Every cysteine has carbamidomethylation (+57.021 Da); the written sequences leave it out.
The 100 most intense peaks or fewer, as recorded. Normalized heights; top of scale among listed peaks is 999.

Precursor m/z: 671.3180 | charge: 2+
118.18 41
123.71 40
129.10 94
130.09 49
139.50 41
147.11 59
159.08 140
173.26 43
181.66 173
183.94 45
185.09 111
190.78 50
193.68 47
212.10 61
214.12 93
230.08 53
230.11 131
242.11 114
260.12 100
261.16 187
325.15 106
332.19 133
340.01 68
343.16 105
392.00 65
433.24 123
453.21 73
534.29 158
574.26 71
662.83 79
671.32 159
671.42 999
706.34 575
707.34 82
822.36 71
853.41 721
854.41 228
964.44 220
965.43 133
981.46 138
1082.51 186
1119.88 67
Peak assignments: 147.11 y1 | 261.16 y2 | 332.19 y3 | 433.24 y4 | 534.29 y5 | 706.34 y7 | 853.41 y8 | 981.46 y9 | 1082.51 y10 | 159.08 b2 | 260.12 b3 | 129.10 y1-H2O | 130.09 y1-NH3 | 964.44 y9-NH3 | 242.11 b3-H2O | 343.16 b4-H2O | 671.32 prec 2+ | 212.10 TQ-H2O internal | 230.11 TQ internal | 707.34 y7 isotope | 854.41 y8 isotope | 965.43 y9-NH3 isotope
Best candidate: TGTTQFGDTTANK
Confidence: confident
Mods: none; Formula: C55H88N16O23; Calculated monoisotopic mass: 1340.6208 Da; Mass error: +0.5 ppm; Intensity explained: 63%; Source protein: Penicillin-binding protein 1A (ponA1, P71707); Position in protein: 682-694; Taxon: Mycobacterium tuberculosis; Neutral mass: 1340.621 Da; Order not fixed by the main ion series: T1-G2, G7-D8

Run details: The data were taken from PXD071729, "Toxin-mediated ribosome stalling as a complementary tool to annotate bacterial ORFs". Source species: Mycobacterium tuberculosis H37Rv. The protease here was trypsin. MS/MS acquired on Orbitrap Eclipse.